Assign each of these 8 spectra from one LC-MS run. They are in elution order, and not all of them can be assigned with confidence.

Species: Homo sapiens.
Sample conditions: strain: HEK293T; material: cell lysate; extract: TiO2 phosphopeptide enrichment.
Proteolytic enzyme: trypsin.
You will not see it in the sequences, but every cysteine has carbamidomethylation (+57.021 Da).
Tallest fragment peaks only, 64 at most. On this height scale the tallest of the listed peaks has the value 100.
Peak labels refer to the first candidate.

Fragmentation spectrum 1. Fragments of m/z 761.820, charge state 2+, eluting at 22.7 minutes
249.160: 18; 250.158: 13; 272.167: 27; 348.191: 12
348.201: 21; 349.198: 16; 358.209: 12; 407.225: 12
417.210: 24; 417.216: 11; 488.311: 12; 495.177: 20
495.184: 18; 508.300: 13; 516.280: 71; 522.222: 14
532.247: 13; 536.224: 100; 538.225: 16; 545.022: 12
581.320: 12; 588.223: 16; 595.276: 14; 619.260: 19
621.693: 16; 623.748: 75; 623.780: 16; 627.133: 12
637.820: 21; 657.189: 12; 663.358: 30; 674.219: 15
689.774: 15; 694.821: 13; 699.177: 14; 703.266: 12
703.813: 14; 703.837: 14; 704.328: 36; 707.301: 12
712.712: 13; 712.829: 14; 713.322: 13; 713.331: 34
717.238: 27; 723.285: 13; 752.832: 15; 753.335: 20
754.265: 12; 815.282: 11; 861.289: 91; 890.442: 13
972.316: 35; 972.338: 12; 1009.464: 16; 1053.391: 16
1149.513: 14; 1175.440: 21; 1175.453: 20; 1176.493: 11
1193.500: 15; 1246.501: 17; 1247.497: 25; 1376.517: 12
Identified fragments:
272.167,y2 +PR
536.224,y4 +PS[Phospho]
717.238,y5 +T[Phospho]
861.289,y7 +GS
495.177,y8^2 +Q
1175.453,y10 +SV
588.223,y10^2
1246.501,y11 +A
623.748,y11^2
348.191,b3 +YIA
619.260,y5-H3PO4
972.316,y8-NH3
417.216,b4-H2O
516.280,b5-H2O
249.160,a2
712.829,prec-H3PO4^2
1247.497,y11 isotope
What it could be:
* YIASVQGST[Phospho]PS[Phospho]PR - probable
PTMs: phosphorylation on T9 and phosphorylation on S11
Bond coverage: 7 of 12
Order taken from the database: Y1-I2, S4-V5, G7-S8, P10-S11, P12-R13

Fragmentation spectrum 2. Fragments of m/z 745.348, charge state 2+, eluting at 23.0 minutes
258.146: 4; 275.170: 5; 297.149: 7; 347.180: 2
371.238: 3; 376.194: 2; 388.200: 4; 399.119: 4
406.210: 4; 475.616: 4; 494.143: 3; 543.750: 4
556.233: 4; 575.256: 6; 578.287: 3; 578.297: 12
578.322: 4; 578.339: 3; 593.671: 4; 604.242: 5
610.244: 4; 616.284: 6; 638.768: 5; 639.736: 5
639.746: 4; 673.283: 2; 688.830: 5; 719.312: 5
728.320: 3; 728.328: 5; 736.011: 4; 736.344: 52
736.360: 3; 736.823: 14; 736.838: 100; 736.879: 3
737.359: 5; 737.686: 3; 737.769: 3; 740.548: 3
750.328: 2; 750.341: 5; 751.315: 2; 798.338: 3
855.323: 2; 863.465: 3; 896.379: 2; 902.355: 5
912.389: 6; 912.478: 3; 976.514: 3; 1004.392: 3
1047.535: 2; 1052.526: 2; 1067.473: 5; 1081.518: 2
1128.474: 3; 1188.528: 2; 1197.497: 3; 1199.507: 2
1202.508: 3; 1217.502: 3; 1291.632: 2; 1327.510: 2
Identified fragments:
275.170,y2 +QK
406.210,y3 +M
578.297,y5 +TA
750.341,y7 +GD
912.389,b7
258.146,y2-NH3
388.200,y3-H2O
1197.497,b10-H2O
736.344,prec-H2O^2
736.823,prec-NH3^2
What it could be:
* QRY[Phospho]VLGDTAMQK - probable
PTMs: phosphorylation on Y3
Bond coverage: 4 of 11
Order taken from the database: Q1-L5, G6-D7, T8-A9, Q11-K12

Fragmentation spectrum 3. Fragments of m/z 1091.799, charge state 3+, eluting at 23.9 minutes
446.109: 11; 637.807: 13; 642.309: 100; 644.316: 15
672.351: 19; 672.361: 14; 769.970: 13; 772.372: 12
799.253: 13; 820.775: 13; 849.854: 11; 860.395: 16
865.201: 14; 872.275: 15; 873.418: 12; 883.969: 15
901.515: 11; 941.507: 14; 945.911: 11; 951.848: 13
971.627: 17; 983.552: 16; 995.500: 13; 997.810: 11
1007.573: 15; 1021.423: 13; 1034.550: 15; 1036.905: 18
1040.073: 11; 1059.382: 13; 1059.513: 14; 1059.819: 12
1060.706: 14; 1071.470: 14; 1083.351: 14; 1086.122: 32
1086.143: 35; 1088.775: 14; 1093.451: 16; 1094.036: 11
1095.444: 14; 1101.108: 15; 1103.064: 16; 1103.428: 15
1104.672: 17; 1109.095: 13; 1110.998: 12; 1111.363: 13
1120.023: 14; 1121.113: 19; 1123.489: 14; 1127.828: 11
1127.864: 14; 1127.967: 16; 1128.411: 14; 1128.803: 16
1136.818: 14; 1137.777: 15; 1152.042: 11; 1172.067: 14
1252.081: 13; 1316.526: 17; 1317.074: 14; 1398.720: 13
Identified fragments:
642.309,y6
1128.411,y9 +NY[Phospho]E
672.361,b7
873.418,b17^2
1316.526,b24^2
1086.122,prec-NH3^3
What it could be:
* ITETGAVKPTGECSGEQSPDTNY[Phospho]EPPGEDK - possible
* ITETGAVKPTGECSGEQS[Phospho]PDTNYEPPGEDK - unlikely
These differ only in where the modification sits.

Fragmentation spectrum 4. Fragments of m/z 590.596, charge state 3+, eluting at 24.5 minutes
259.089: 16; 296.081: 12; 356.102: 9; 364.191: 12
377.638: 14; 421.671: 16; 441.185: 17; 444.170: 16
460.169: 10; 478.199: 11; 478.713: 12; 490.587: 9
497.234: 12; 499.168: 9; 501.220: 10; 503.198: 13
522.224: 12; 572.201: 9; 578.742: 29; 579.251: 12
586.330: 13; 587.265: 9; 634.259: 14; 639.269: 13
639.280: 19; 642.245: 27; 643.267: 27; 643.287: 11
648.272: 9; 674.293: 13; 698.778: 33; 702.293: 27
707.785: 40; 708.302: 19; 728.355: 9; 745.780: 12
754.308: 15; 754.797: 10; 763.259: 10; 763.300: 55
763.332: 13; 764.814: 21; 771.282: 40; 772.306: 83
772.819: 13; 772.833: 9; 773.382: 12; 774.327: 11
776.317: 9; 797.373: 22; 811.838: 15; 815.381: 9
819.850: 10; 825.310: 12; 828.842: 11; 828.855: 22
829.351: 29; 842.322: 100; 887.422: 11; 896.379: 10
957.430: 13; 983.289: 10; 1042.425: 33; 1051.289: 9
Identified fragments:
642.245,y4
771.282,y5 +E
842.322,y6 +A
421.671,y6^2
478.199,y7^2 +L
1042.425,y8 +S
578.742,y9^2 +N
643.267,y10^2 +E
707.785,y11^2 +E
772.306,y12^2 +E
828.855,y13^2 +L
728.355,b6
815.381,b7 +S
377.638,y5-NH3^2
634.259,y10-H2O^2
698.778,y11-H2O^2
763.300,y12-H2O^2
819.850,y13-H2O^2
797.373,b7-H2O
460.169,internal EENS
501.220,internal LEEE
829.351,y13^2 isotope
What it could be:
* ILEEENSLAEY[Phospho]HSR - confident
PTMs: phosphorylation on Y11
Bond coverage: 10 of 13
Order taken from the database: Y11-R14

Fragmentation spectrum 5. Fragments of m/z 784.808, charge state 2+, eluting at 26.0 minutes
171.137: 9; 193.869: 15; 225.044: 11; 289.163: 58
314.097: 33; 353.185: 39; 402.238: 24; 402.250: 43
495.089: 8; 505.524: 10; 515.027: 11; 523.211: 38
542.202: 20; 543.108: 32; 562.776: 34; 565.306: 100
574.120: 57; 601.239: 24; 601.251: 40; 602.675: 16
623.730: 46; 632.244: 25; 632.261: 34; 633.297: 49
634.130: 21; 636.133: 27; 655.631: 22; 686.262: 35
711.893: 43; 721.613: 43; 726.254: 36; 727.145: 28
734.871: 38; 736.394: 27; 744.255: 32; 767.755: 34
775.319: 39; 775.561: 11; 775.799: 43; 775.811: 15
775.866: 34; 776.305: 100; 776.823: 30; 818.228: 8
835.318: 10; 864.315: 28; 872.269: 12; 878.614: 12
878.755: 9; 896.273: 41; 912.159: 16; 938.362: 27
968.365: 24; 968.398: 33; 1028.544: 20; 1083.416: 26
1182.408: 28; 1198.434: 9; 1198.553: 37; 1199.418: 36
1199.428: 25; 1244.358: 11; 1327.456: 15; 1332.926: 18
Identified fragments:
289.163,y2 +NR
402.250,y3 +I
565.306,y4 +Y
968.365,y6 +CY[Phospho]
1083.416,y7 +D
542.202,y7^2
1198.434,y8 +D
1327.456,y9 +E
601.251,b5
353.185,b3-H2O
744.255,b6-NH3
775.799,prec-H2O^2
776.305,prec-NH3^2
What it could be:
* QLEDDCY[Phospho]YINR - probable
* QLEDDCYY[Phospho]INR - unlikely
These differ only in where the modification sits.
PTMs: phosphorylation on Y7
Bond coverage: 7 of 10
Order taken from the database: Q1-L2, C6-Y7, N10-R11

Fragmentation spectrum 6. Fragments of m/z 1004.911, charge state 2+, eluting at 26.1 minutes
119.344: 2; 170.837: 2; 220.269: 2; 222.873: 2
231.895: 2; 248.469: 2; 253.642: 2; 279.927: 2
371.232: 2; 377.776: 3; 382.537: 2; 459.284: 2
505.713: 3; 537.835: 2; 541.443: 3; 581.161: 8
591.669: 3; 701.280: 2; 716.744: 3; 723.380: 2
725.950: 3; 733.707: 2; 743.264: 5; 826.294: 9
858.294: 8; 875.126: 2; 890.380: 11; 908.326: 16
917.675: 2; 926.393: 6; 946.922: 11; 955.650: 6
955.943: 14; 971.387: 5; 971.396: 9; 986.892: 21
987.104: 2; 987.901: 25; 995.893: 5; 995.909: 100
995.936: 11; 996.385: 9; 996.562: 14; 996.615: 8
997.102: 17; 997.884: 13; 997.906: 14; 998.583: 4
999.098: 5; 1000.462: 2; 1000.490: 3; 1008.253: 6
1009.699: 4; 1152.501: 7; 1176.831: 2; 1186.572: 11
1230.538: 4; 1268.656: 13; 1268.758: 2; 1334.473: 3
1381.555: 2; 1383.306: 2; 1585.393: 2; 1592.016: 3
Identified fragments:
743.264,y5
858.294,y6 +D
971.387,y7 +L
995.909,prec-H2O^2
996.385,prec-NH3^2
What it could be:
* ETGGTY[Phospho]HVILDESHY[Phospho]K - possible

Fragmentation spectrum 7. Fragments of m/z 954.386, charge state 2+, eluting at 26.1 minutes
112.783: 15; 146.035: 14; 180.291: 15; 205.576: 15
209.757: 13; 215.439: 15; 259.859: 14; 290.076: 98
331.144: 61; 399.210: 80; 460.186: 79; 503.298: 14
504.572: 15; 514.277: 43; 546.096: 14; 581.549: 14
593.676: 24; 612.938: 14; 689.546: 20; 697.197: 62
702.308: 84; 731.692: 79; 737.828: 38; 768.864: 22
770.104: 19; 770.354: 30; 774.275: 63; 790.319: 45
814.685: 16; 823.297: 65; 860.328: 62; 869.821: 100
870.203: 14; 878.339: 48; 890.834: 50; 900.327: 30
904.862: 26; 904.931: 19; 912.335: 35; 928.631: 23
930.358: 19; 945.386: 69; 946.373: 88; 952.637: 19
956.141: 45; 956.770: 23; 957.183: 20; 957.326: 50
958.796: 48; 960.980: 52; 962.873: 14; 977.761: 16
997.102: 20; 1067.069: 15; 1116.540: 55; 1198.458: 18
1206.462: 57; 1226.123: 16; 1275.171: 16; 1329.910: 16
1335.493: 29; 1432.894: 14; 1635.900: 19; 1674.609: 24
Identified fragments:
1206.462,y9
1335.493,y10 +E
331.144,b3 +GIC
460.186,b4 +E
702.308,b6 +LE
1674.609,b13
860.328,y13-H2O^2
945.386,prec-H2O^2
What it could be:
* GICELENY[Phospho]HYGEESK - likely
* GICELENYHY[Phospho]GEESK - unlikely
These differ only in where the modification sits.

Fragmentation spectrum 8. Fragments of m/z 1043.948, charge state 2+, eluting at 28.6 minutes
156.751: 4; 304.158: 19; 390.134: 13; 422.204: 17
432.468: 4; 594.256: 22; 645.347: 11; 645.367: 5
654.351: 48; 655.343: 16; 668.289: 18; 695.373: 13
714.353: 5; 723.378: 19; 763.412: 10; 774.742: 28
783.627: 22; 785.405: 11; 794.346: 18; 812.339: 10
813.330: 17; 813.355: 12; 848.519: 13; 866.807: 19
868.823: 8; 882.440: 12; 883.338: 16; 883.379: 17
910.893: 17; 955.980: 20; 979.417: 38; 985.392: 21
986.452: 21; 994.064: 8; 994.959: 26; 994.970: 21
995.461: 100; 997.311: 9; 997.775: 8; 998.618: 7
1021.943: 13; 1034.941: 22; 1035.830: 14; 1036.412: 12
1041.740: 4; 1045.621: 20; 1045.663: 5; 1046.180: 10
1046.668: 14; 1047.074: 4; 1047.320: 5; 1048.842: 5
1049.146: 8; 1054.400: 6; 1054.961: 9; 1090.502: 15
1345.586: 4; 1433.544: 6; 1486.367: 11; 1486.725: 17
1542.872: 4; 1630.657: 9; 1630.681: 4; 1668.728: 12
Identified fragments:
304.158,y2 +ER
645.347,y5 +PMI
812.339,y6 +S[Phospho]
883.379,y7 +A
1433.544,y12
654.351,b7
979.417,b10 +SGT[Phospho]
714.353,y6-H3PO4
785.405,y7-H3PO4
668.289,y12-H3PO4^2
723.378,b8-H2O
994.959,prec-H3PO4^2
1034.941,prec-H2O^2
What it could be:
* TPASTPVSGT[Phospho]PQAS[Phospho]PMIER - unlikely
* TPASTPVS[Phospho]GTPQAS[Phospho]PMIER - unlikely
* T[Phospho]PASTPVSGTPQAS[Phospho]PMIER - unlikely
These differ only in where the modification sits.